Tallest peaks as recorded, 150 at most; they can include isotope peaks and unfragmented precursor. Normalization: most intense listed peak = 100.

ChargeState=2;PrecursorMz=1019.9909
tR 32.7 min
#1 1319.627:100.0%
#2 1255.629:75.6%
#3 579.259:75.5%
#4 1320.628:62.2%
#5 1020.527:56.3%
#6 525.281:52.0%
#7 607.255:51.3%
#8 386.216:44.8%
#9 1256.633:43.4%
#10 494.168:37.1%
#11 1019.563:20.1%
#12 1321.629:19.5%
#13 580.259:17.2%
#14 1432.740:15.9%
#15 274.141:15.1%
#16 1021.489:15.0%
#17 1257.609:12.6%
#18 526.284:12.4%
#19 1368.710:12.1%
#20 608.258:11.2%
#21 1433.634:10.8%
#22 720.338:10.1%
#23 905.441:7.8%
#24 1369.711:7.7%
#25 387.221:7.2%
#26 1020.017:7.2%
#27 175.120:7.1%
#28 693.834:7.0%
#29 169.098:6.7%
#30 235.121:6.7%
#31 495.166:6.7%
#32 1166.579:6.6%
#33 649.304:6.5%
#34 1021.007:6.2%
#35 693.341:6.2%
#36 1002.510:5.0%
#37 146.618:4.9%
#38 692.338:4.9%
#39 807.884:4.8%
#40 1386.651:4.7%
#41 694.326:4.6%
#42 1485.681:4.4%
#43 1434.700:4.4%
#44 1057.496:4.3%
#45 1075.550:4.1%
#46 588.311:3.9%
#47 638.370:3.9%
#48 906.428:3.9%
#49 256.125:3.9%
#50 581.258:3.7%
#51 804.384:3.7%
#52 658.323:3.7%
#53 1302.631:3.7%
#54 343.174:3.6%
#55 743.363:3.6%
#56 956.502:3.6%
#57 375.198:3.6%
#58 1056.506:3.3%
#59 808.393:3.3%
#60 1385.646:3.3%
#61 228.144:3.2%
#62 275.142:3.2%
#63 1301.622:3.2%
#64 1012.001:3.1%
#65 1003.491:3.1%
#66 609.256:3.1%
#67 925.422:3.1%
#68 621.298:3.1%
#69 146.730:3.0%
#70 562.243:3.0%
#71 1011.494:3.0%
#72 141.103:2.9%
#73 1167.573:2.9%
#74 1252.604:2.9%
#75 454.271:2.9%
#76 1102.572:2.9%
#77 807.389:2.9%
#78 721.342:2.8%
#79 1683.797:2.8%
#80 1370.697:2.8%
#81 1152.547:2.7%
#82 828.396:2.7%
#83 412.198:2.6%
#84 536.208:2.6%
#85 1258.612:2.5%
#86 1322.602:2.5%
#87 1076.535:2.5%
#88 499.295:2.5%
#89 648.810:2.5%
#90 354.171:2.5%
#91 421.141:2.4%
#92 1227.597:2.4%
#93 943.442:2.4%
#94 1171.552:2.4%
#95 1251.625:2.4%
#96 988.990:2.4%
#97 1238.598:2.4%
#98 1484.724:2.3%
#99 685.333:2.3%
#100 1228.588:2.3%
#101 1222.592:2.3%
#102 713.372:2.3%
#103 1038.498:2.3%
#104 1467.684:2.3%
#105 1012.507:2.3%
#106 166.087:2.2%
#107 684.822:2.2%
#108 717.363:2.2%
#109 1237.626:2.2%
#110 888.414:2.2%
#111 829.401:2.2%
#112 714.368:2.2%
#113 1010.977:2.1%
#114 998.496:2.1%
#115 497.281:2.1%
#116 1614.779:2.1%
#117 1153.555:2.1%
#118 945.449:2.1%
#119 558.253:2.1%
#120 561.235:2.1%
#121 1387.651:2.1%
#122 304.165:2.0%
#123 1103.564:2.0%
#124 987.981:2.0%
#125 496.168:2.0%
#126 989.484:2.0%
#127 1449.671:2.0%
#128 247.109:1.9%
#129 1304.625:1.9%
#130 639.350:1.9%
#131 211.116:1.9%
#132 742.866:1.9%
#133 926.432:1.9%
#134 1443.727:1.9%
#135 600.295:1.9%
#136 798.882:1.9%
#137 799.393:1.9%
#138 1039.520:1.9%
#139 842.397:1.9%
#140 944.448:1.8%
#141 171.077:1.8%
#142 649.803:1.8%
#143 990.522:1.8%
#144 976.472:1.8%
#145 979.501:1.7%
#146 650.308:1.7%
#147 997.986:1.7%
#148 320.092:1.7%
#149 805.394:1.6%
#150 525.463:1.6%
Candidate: ARDC(triox)LIPM(ox)GITSENVAER [probable]
Modifications: trioxidation on C4 and oxidation on M8
Chemical formula: C81H139N25O32S2
Calculated monoisotopic mass: 2037.9459 Da
Mass error: +10.4 ppm
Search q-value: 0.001
From protein: 3-ketoacyl-CoA thiolase, peroxisomal (ACAA1, P09110)
Residues: 174-191
Organism: Homo sapiens
Measured neutral mass: 2037.967 Da
Order not shown by the fragments: A1-R2, G9-I10, N14-V15
Annotated peaks: 175.120 -> y1, 211.116 -> b2-NH3, 228.144 -> b2, 304.165 -> y2, 343.174 -> b3, 375.198 -> y3, 494.168 -> b4, 579.259 -> a5, 580.259 -> a5 M+1, 581.258 -> a5 M+2, 588.311 -> y5, 607.255 -> b5, 608.258 -> b5 M+1, 609.256 -> b5 M+2, 692.338 -> a6, 717.363 -> y6, 720.338 -> b6, 721.342 -> b6 M+1, 799.393 -> b7-H2O, 804.384 -> y7, 805.394 -> y7 M+1, 888.414 -> y8-NH3, 905.441 -> y8, 906.428 -> y16(2+), 987.981 -> parent-CH4SO(2+), 1010.977 -> parent-H2O(2+), 1075.550 -> y10, 1222.592 -> y11, 1255.629 -> y12-CH4SO, 1256.633 -> y12-CH4SO M+1, 1258.612 -> b12-CH4SO, 1301.622 -> y12-H2O, 1302.631 -> y12-NH3, 1304.625 -> b12-H2O, 1319.627 -> y12, 1320.628 -> y12 M+1, 1321.629 -> y12 M+2, 1322.602 -> b12, 1368.710 -> y13-CH4SO, 1369.711 -> y13-CH4SO M+1, 1387.651 -> b13-CH4SO, 1432.740 -> y13, 1433.634 -> b13-H2O

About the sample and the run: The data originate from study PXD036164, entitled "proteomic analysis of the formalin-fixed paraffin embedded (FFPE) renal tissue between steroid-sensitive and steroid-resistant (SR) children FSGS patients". The sample under study is from Homo sapiens. Experimental condition: material: kidney biopsy, formalin-fixed paraffin-embedded; clinical group: focal segmental glomerulosclerosis (children). The digesting enzyme was trypsin. Data were collected with HCD fragmentation on Q Exactive HF.